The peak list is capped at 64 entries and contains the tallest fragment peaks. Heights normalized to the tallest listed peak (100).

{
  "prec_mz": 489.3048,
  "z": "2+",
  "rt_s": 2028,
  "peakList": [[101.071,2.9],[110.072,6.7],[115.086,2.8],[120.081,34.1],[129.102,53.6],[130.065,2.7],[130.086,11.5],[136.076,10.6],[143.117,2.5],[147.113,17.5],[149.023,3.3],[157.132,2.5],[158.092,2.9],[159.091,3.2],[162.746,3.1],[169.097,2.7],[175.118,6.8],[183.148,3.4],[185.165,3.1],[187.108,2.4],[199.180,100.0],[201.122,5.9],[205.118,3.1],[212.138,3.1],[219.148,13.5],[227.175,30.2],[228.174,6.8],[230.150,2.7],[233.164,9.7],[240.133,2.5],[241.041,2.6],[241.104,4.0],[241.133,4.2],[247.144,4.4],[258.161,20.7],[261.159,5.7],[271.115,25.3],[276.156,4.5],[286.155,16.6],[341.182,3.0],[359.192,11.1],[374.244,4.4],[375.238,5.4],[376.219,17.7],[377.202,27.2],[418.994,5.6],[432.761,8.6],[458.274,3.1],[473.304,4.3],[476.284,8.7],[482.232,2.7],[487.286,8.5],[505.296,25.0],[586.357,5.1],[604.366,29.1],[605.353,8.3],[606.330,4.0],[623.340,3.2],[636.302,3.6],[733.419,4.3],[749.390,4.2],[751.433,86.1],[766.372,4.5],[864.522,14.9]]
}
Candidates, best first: {"LLFVKTEK": "99%"}
Mods: none
Calculated mass: 976.5957 Da
Precursor mass error: -0.7 ppm
Backbone bonds with an ion: 7 of 7
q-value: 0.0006
Protein: Ribosomal L1 domain-containing protein 1 (RSL1D1, O76021)
Organism: Homo sapiens
Neutral mass: 976.595 Da
Fragment assignments:
* 120.081 = imm F
* 129.102 = y1-H2O
* 130.086 = y1-NH3
* 147.113 = y1
* 199.180 = a2
* 212.138 = int. KT-H2O
* 219.148 = int. FV-CO
* 227.175 = b2
* 230.150 = int. KT
* 233.164 = int. LF-CO
* 247.144 = int. FV
* 261.159 = int. LF
* 276.156 = y2
* 359.192 = y3-H2O
* 374.244 = b3
* 375.238 = int. FVK
* 376.219 = y6²⁺
* 377.202 = y3
* 432.761 = y7²⁺
* 476.284 = int. FVKT
* 487.286 = y4-H2O
* 505.296 = y4
* 586.357 = y5-H2O
* 604.366 = y5
* 733.419 = y6-H2O
* 751.433 = y6
* 864.522 = y7

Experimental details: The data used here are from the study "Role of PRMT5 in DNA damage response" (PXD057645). Sample from Homo sapiens. Cleavage enzyme: trypsin. Acquired on Orbitrap Exploris 240 with HCD.